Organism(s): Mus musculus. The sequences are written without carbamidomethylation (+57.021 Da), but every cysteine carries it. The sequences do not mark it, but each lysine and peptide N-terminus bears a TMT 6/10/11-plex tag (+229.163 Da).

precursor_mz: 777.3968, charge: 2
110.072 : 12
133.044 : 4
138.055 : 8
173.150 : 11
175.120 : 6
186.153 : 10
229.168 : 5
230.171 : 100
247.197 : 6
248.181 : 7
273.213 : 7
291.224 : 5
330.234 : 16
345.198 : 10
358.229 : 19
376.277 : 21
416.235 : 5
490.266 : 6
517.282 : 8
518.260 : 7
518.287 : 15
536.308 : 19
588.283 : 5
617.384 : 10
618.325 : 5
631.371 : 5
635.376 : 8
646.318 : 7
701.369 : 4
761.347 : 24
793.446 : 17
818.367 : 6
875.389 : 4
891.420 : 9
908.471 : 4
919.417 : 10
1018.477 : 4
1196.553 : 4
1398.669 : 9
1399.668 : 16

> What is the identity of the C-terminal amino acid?
Lysine, K.

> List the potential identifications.
* QCQN[Deamidated]GTVCK (almost certain)

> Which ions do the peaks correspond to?
376.277 (y1), 536.308 (y2), 635.376 (y3), 793.446 (y5), 908.471 (y6), 1196.553 (y8), 358.229 (b1), 518.260 (b2), 646.318 (b3), 761.347 (b4), 818.367 (b5), 919.417 (b6), 1018.477 (b7), 330.234 (a1), 490.266 (a2), 618.325 (a3), 891.420 (a6), 133.044 (immonium C(cam)), 230.171 (tag ion)

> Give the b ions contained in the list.
b1, b2, b3, b4, b5, b6 and b7.

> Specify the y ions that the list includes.
y1, y2, y3, y5, y6 and y8.

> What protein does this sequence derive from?
Voltage-dependent L-type calcium channel subunit alpha-1C (Cacna1c, Q01815), residues 325 to 333.